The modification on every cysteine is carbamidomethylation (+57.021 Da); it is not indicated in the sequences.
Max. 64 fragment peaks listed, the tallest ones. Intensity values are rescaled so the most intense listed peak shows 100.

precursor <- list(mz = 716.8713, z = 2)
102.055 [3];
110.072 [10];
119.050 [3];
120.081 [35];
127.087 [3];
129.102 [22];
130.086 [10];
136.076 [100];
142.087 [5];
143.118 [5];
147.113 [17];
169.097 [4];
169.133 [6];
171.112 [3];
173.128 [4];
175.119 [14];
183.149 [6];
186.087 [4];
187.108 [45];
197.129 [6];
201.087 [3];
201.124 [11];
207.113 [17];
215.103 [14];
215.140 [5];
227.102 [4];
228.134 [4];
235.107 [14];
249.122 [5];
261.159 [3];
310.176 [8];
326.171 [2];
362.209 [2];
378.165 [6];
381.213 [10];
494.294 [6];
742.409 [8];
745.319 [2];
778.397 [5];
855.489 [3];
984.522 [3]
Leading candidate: DVYAEITFLAYK - 99%
Mods: none | Intensity explained: 79% | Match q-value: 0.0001 | Neutral mass: 1431.728 Da | Residues the ladder does not order: D1-V2, T7-F8
Fragment matches: 147.113 is y1 +K; 310.176 is y2 +Y; 381.213 is y3 +A; 494.294 is y4 +L; 742.409 is y6 +TF; 855.489 is y7 +I; 984.522 is y8 +E; 215.103 is b2 +DV; 378.165 is b3 +Y; 129.102 is y1-H2O; 130.086 is y1-NH3; 187.108 is a2; 197.129 is internal IT-H2O; 201.087 is internal AE; 207.113 is internal YA-CO; 215.140 is internal IT; 235.107 is internal YA; 249.122 is internal TF; 261.159 is internal FL; 362.209 is internal ITF; 102.055 is imm. E; 120.081 is imm. F; 136.076 is imm. Y

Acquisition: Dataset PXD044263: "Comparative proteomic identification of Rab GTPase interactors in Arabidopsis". The sample was taken from Arabidopsis thaliana. The sample: strain: Col-0; material: roots; treatment: naphthyl acetic acid; dose: 5 µM; time: 3 days after treatment (17 days growth); medium: 0.3x Murashige and Skoog, 1% sucrose, liquid; extract: anti-GFP co-immunoprecipitation of crosslinked microsomes. Digestion was done with trypsin. Run on Q Exactive.